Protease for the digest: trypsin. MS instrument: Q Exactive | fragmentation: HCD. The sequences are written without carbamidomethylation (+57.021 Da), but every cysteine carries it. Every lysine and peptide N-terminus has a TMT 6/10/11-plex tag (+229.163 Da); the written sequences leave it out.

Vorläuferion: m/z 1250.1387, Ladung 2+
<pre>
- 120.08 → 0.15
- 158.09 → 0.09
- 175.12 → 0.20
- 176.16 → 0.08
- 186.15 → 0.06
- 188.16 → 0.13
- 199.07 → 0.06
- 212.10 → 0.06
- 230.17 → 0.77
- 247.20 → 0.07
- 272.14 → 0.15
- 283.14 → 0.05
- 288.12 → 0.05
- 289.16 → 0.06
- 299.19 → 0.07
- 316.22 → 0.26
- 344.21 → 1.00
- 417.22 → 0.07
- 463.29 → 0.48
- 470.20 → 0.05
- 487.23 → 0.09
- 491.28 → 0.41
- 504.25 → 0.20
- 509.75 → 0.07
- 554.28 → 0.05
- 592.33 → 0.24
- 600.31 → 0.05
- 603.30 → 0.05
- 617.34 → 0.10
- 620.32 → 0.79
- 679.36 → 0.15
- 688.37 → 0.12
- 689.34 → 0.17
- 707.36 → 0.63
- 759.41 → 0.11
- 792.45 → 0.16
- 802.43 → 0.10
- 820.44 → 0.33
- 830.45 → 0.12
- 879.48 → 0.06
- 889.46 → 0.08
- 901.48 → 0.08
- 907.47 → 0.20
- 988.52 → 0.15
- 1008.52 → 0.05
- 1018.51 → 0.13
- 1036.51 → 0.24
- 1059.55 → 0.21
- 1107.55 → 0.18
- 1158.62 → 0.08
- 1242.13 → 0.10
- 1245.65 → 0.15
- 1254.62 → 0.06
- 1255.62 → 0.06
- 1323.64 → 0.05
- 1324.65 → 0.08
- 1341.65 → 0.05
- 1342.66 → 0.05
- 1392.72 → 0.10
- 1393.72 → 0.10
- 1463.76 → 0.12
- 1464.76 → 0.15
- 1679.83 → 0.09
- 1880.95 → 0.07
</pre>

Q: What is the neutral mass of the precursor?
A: 2498.263 Da; that is (m/z − 1.00728) times 2.

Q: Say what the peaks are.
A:
y1+ +R: 175.12
y2+ +N: 289.16
y3+ +Q: 417.22
y4+ +S: 504.25
y5+ +L: 617.34
y6+ +A: 688.37
y7+ +A: 759.41
y8+ +A: 830.45
y9+ +A: 901.48
y10+ +S: 988.52
y11+ +A: 1059.55
y12+ +V: 1158.62
y13+ +S: 1245.65
y14+ +F: 1392.72
y15+ +A: 1463.76
y17+ +SE: 1679.83
b1+ +N: 344.21
b2+ +F: 491.28
b3+ +E: 620.32
b4+ +S: 707.36
b5+ +L: 820.44
b6+ +S: 907.47
b7+ +E: 1036.51
b8+ +A: 1107.55
b9+ +F: 1254.62
b10+ +S: 1341.65
y1-NH3+: 158.09
y2-NH3+: 272.14
y4-NH3+: 487.23
y5-NH3+: 600.31
b3-NH3+: 603.30
b4-H2O+: 689.34
b5-H2O+: 802.43
b6-H2O+: 889.46
b7-H2O+: 1018.51
b10-H2O+: 1323.64
a1+: 316.22
a2+: 463.29
a3+: 592.33
a4+: 679.36
a5+: 792.45
a6+: 879.48
a7+: 1008.52
int SEA: 288.12
F immonium: 120.08
whole tag: 230.17
b9+ 13C: 1255.62
b10-H2O+ 13C: 1324.65
b10+ 13C: 1342.66
y14+ 13C: 1393.72
y15+ 13C: 1464.76

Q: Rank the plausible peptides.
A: NFESLSEAFSVASAAAALSQNR, 99%

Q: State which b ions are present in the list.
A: b1, b2, b3, b4, b5, b6, b7, b8, b9 and b10.

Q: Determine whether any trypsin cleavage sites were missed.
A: There are none.